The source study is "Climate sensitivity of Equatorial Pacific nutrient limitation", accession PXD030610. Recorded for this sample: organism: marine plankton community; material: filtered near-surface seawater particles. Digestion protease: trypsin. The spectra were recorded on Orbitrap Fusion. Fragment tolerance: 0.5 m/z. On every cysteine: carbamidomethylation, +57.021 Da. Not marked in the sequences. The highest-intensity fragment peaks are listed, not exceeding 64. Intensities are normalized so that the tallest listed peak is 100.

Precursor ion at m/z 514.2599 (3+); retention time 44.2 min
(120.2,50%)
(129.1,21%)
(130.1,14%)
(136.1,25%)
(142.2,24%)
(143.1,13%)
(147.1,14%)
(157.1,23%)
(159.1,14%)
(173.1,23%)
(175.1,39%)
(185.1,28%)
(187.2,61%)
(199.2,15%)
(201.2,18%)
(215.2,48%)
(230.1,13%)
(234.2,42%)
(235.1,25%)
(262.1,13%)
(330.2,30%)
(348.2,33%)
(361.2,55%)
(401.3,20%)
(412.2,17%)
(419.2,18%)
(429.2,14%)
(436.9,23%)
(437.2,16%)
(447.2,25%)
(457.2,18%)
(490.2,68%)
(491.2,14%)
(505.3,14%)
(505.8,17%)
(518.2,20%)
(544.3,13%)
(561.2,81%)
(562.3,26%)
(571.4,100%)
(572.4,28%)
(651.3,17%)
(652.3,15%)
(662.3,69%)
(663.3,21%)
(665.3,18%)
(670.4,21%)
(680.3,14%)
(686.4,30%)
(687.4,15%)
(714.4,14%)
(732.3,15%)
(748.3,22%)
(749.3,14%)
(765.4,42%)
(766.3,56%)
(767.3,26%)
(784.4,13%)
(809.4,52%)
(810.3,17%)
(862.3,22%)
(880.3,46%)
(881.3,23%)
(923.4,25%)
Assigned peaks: none made
Likeliest peptide: unidentified
Observed mass: 1539.758 Da